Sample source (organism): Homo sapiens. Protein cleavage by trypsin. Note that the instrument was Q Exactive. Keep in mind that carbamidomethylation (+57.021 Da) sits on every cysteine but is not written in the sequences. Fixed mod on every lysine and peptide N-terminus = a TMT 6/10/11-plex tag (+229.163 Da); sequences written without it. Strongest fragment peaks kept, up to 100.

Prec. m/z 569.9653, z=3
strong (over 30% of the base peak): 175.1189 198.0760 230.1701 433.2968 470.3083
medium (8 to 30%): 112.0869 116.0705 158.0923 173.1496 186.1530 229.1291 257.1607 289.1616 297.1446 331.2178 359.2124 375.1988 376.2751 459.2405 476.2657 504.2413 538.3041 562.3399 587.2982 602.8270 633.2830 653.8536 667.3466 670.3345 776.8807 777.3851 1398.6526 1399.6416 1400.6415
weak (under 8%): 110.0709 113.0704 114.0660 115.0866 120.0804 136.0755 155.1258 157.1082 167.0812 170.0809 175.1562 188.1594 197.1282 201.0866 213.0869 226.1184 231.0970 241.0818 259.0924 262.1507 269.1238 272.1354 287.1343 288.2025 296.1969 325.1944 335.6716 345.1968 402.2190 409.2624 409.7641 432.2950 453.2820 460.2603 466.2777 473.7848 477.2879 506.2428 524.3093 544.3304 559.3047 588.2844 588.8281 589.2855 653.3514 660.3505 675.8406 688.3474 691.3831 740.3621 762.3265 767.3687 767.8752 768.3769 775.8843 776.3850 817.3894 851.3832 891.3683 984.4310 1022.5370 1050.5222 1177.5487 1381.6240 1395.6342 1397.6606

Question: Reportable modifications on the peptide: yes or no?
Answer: No reportable modification.

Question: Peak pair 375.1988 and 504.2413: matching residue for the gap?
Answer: Delta = 129.0425; match: glutamate (E) (residue mass 129.0426).

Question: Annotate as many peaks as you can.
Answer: 175.1189 is y1+ | 375.1988 is y3+ | 504.2413 is y4+ | 633.2830 is y5+ | 762.3265 is y6+ | 891.3683 is y7+ | 359.2124 is b1+ | 460.2603 is b2+ | 409.2624 is b3++ | 473.7848 is b4++ | 538.3041 is b5++ | 602.8270 is b6++ | 667.3466 is b7++ | 157.1082 is y1-H2O+ | 158.0923 is y1-NH3+ | 287.1343 is y2-NH3+ | 331.2178 is a1+ | 112.0869 is Imm-R-NH3 | 230.1701 is intact tag | 409.7641 is b3++ 13C

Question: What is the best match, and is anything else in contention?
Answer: ETKEEEEAER
Conf.: secure

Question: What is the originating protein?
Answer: E3 ubiquitin-protein ligase UBR5 (UBR5, O95071), residues 937 to 946.